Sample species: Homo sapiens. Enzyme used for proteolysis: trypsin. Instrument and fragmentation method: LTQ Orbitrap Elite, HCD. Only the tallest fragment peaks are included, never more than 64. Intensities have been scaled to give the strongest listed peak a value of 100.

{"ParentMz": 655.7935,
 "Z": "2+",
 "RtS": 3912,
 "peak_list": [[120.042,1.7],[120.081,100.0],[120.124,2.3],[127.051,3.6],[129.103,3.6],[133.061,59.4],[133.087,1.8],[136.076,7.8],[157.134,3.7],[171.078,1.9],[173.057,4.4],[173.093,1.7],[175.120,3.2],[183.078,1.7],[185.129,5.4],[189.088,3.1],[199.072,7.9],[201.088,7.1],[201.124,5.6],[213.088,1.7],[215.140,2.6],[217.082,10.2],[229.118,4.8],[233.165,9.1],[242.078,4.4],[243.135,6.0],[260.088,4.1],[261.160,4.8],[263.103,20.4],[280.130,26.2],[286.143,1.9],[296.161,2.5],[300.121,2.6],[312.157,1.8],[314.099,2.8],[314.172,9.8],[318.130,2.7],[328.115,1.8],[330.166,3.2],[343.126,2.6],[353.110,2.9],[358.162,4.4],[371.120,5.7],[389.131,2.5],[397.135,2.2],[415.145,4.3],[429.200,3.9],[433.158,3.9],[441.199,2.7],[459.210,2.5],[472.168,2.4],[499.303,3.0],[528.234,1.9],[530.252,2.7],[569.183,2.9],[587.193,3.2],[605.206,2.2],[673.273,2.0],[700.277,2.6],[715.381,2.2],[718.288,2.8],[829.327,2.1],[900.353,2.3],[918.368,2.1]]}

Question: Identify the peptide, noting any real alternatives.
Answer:
1. GDSETDLEALFN [0.99]

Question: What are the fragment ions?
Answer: 120.081 = immonium F, 133.061 = y1, 157.134 = int AL-28, 173.057 = b2, 173.093 = int EA-28, 183.078 = int EA-18, 185.129 = int AL, 189.088 = int SE-28, 199.072 = int SE-18, 201.088 = int EA, 201.124 = int DL-28, 215.140 = int LE-28, 217.082 = int SE, 229.118 = int DL, 233.165 = int LF-28, 242.078 = b3-18, 243.135 = int LE, 260.088 = b3, 261.160 = int LF, 263.103 = y2-17, 280.130 = y2, 296.161 = int LEA-18, 300.121 = int SET-18, 312.157 = int TDL-18, 314.172 = int LEA, 318.130 = int SET, 330.166 = int TDL, 358.162 = int DLE, 371.120 = b4-18, 389.131 = b4, 429.200 = int DLEA, 433.158 = int DSET, 459.210 = int ETDL, 472.168 = b5-18, 587.193 = b6-18, 605.206 = b6, 700.277 = b7-18, 718.288 = b7, 829.327 = b8-18, 900.353 = b9-18, 918.368 = b9

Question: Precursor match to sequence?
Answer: With a calculated m/z of 655.7910, the error comes to +3.9 ppm.